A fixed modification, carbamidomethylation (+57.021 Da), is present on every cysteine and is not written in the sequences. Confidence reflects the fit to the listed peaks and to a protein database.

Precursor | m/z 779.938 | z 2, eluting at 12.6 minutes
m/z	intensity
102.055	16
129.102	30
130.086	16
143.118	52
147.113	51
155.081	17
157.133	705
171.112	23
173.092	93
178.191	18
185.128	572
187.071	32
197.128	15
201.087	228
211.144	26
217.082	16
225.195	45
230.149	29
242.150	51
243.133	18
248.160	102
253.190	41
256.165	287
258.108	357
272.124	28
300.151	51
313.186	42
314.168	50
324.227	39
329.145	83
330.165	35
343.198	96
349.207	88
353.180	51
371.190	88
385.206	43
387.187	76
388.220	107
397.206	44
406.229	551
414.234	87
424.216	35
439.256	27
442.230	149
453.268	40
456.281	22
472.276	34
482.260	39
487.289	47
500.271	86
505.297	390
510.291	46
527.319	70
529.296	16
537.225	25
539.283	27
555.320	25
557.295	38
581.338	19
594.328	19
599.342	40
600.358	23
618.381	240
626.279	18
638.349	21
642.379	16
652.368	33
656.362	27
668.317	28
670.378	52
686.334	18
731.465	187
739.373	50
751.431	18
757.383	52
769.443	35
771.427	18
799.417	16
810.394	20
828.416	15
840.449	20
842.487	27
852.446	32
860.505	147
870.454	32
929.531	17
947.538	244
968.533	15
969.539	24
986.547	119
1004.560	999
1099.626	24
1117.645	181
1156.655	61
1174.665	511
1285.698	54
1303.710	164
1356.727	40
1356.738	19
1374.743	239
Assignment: AIAEGLGSELLVGTTK
Probability correct: 99%
Molecular formula: C68H119N17O24
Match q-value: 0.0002
Stretches of unproven order: A1-I2
Fragment assignments:
102.06 → E immonium
129.10 → y1-H2O
130.09 → y1-NH3
143.12 → internal GL-CO
147.11 → y1
157.13 → a2
171.11 → internal GL
173.09 → internal AE-CO
185.13 → b2
187.07 → internal EG
201.09 → internal AE
217.08 → internal SE
230.15 → y2-H2O
243.13 → internal EL
248.16 → y2
256.17 → b3
258.11 → internal AEG
314.17 → internal IAE
330.17 → internal SEL
349.21 → y3
371.19 → internal IAEG
385.21 → b4
387.19 → internal LGSE
388.22 → y4-H2O
406.23 → y4
414.23 → a5
424.22 → b5-H2O
442.23 → b5
487.29 → y5-H2O
505.30 → y5
594.33 → b7-H2O
618.38 → y6
731.47 → y7
771.43 → parent-NH3 2+
810.39 → b9-H2O
828.42 → b9
860.51 → y8
929.53 → y9-H2O
947.54 → y9
986.55 → y10-H2O
1004.56 → y10
1099.63 → y11-H2O
1117.65 → y11
1156.66 → y12-H2O
1174.67 → y12
1285.70 → y13-H2O
1303.71 → y13
1356.74 → y14-H2O
1374.74 → y14

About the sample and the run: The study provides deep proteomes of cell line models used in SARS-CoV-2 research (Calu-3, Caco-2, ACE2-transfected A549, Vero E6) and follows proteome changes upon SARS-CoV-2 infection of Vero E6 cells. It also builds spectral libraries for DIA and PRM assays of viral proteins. Sample conditions: material: cells. Proteolysis was carried out with trypsin. The mass spectrometer used for acquisition was Orbitrap Fusion Lumos.